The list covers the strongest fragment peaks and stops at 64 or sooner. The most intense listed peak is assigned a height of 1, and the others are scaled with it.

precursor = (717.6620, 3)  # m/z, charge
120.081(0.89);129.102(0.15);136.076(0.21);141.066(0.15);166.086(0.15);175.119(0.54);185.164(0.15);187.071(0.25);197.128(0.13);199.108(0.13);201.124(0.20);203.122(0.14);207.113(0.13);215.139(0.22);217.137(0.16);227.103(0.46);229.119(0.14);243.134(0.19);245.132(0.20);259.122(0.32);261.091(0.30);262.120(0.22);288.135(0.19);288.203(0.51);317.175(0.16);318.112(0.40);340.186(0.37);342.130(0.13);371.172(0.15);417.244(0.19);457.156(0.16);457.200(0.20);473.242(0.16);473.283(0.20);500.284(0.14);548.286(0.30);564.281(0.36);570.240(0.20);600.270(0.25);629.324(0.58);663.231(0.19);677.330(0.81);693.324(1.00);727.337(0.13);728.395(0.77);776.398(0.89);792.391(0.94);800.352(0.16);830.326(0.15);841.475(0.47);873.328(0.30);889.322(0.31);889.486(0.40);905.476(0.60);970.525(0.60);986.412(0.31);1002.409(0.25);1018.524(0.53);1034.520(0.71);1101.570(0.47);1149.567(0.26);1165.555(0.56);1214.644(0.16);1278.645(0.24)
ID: ADMVDDPELMELVEM(ox)EIR, probability 90%; or ADMVDDPELM(ox)ELVEMEIR, probability 10%
Modifications: oxidation on M15
Calculated mass: 2149.9581 Da
Intensity explained: 50%
Cleavages seen: 12 of 17
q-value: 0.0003
Order taken from the database: A1-D2, V4-E8
Fragment assignments (best match):
- 693.32: y5
- 792.39: y6
- 728.40: y6-64
- 1034.52: y8
- 905.48: y7
- 970.53: y8-64
- 629.32: y5-64
- 1165.56: y9
- 175.12: y1
- 288.20: y2
- 841.48: y7-64
- 318.11: b3
- 340.19: internal PEL
- 564.28: y4
- 986.41: b9
- 873.33: b8
- 187.07: b2
- 600.27: internal PELME
- 1278.65: y10
- 417.24: y3
- 473.24: internal MELV
- 457.16: internal DDPE
- 1214.64: y10-64
- 500.28: y4-64
- 342.13: internal DPE

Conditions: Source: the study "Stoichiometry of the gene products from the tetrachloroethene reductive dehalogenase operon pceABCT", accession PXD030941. The proteins had been digested by trypsin. Which instrument? Orbitrap Exploris 480.